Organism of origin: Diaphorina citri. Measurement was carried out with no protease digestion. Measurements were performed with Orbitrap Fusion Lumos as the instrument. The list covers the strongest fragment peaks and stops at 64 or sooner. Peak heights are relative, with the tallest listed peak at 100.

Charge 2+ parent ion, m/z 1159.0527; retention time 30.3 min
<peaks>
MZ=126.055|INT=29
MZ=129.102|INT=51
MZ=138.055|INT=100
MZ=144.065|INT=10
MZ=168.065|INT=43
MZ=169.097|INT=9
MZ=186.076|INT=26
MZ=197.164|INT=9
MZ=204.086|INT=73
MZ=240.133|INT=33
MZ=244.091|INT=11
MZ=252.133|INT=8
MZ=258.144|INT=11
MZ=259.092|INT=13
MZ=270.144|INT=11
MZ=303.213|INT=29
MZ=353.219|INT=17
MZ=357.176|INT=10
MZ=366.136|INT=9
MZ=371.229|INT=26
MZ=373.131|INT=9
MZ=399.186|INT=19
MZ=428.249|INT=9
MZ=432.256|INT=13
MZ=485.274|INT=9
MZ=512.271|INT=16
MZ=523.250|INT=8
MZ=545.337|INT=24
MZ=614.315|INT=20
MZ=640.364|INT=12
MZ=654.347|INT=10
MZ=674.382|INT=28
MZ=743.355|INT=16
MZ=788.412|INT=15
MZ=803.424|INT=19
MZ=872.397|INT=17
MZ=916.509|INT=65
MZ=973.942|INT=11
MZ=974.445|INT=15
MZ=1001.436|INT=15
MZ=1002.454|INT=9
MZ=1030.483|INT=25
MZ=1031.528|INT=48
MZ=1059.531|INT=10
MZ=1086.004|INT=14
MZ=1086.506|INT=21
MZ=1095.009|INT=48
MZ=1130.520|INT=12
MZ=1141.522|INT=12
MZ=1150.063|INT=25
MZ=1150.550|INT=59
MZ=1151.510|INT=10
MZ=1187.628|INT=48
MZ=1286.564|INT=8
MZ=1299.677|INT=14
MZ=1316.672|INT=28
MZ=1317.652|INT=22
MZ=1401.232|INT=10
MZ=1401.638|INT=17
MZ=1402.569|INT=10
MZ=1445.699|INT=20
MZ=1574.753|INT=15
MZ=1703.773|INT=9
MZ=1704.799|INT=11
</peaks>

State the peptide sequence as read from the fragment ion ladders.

Precursor at m/z 1159.0527 and 2+, hence neutral mass 2316.091 Da.

Reading the y ions from the C-terminus, with water plus a proton (19.018) as the start:
y2 303.213: +284.195 = a gap (could be K + R, in either order)
y3 432.256: +129.043 = E
y4 545.337: +113.081 = L/I
y5 674.382: +129.045 = E
y6 803.424: +129.042 = E
y7 916.509: +113.085 = L/I
y8 1031.528: +115.019 = D
y(n) 1187.628: +156.100 = a gap (could be R, or G + V, in either order)
y(n) 1316.672: +129.044 = E
y(n) 1445.699: +129.027 = E
y(n) 1574.753: +129.054 = E
Whole peptide (MH+) minus the last y ion: 742.35 = residues left unassigned

b series, read from the N-terminus, starting from a proton (1.007):
b2 258.144: +257.137 = a gap (could be E + K, or R + T, in either order)
b3 371.229: +113.085 = L/I
b4 428.249: +57.020 = G
b5 485.274: +57.025 = G
b6 614.315: +129.041 = E
b7 743.355: +129.040 = E
b8 872.397: +129.042 = E
b9 1001.436: +129.039 = E
b(n) 1286.564: +285.128 = a gap (could be E + R, or V + W, in either order)

These steps get as far as [gap 257.137]LGGEEEEE[gap 156.100]DLEELE[gap 284.195], leaving the gaps open. L stands for leucine or isoleucine, which have the same mass.

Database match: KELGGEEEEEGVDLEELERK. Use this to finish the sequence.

- KE: calculated 257.138, observed 257.137
- GV: calculated 156.090, observed 156.100
- RK: calculated 284.196, observed 284.195
Total: 2316.097 Da calculated, 2316.091 Da from the precursor.

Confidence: very high
Annotated peaks:
* 916.509 = y7
* 1150.550 = p-17^2
* 129.102 = y1-18
* 1031.528 = y8
* 1187.628 = y10
* 1095.009 = y19^2
* 240.133 = b2-18
* 303.213 = y2
* 674.382 = y5
* 1316.672 = y11
* 371.229 = b3
* 1030.483 = y18^2
* 545.337 = y4
* 1086.506 = b19^2 13C
* 614.315 = b6
* 1445.699 = y12
* 803.424 = y6
* 353.219 = b3-18
* 872.397 = b8
* 743.355 = b7
* 1001.436 = b9
* 974.445 = y17^2 13C
* 1574.753 = y13
* 1086.004 = b19^2
* 259.092 = int EE
* 432.256 = y3
* 258.144 = b2
* 244.091 = int GGE
* 973.942 = y17^2
* 357.176 = int ELGG
* 485.274 = b5
* 373.131 = int GGEE
* 428.249 = b4
* 1703.773 = y14
* 1286.564 = b12